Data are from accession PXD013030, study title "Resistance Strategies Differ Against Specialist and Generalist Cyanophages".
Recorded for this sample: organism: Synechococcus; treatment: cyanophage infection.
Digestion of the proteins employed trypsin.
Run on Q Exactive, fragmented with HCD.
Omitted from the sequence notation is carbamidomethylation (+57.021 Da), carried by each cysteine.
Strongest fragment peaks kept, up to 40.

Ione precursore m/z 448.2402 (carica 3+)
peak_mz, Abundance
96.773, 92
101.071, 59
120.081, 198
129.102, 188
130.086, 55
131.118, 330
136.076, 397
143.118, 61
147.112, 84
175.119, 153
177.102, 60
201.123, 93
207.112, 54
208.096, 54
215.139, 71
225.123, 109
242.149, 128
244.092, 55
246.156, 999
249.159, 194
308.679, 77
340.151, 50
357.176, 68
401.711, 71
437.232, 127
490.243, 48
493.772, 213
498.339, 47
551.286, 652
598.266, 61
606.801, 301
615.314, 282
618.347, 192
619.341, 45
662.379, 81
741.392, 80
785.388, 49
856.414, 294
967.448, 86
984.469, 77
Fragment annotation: 101.07 -> imm Q, 175.12 -> y1, 225.12 -> b2-NH3, 242.15 -> b2, 244.09 -> int. QD, 246.16 -> y2, 308.68 -> y5++, 340.15 -> b3-NH3, 357.18 -> b3, 401.71 -> y7++, 437.23 -> y8++, 493.77 -> y9++, 551.29 -> y10++, 606.80 -> y11-NH3++, 615.31 -> y11++, 785.39 -> y7-NH3
Call: LQDLAADRVDAR (very high)
Modified residues: none
Calculated monoisotopic mass: 1341.7001 Da
Precursor error: -1.0 ppm
Matched intensity: 54%
Backbone bonds with an ion: 8 of 11
Neutral mass: 1341.699 Da
Order not shown by the fragments: A6-D7, R8-D10